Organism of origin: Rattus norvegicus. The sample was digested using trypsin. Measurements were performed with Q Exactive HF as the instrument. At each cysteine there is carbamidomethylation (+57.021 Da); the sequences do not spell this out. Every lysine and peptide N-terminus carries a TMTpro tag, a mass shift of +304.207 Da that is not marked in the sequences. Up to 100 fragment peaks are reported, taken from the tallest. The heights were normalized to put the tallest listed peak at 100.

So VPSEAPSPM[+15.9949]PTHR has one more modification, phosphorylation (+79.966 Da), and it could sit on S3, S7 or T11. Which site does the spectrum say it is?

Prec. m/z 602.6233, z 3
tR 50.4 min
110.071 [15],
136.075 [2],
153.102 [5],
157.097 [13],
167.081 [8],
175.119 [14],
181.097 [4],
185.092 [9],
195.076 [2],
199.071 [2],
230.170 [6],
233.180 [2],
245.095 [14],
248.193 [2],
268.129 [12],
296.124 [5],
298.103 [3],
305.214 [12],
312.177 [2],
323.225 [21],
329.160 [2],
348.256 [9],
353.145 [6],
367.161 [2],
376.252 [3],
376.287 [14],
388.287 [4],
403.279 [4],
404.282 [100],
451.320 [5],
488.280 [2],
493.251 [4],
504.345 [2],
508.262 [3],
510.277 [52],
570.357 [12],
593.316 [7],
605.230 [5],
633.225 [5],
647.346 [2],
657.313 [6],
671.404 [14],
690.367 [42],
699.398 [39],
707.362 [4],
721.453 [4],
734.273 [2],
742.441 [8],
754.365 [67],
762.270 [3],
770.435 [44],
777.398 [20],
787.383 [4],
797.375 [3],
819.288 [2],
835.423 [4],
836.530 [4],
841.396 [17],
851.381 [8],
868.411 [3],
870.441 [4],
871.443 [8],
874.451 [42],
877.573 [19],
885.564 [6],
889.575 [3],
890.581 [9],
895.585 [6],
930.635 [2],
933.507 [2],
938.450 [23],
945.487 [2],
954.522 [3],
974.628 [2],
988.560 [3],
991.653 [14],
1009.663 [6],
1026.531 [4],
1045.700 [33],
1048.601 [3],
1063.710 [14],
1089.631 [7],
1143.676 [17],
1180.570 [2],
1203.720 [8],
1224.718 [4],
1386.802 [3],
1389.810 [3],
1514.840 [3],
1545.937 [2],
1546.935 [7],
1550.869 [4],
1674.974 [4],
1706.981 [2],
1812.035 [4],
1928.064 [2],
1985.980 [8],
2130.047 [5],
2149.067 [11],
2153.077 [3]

The modified residue is S3: VPS[+79.9663]EAPSPM[+15.9949]PTHR. The ion evidence from b4 at 797.375, y7 at 841.396 and y8 at 938.450 matches a modified S3 and not a modification on S7. Evidence: y4 at 510.277, y6 at 754.365 and y8 at 938.450. Fits S3. Does not fit T11.

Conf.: confident
Assignments: 175.119 (y1); 312.177 (y2); 510.277 (y4); 657.313 (y5); 329.160 (y5++); 754.365 (y6); 841.396 (y7); 938.450 (y8); 404.282 (b1); 797.375 (b4); 868.411 (b5); 493.251 (y4-NH3); 593.316 (y5-CH4SO); 690.367 (y6-CH4SO); 777.398 (y7-CH4SO); 874.451 (y8-CH4SO); 945.487 (y9-CH4SO); 570.357 (b3-H3PO4); 699.398 (b4-H3PO4); 770.435 (b5-H3PO4); 954.522 (b7-H3PO4); 376.287 (a1); 157.097 (int(PS-CO)); 167.081 (int(PS-H2O)); 185.092 (int(PS)); 245.095 (int(PM[+15.9949])); 110.071 (imm H); 305.214 (intact tag)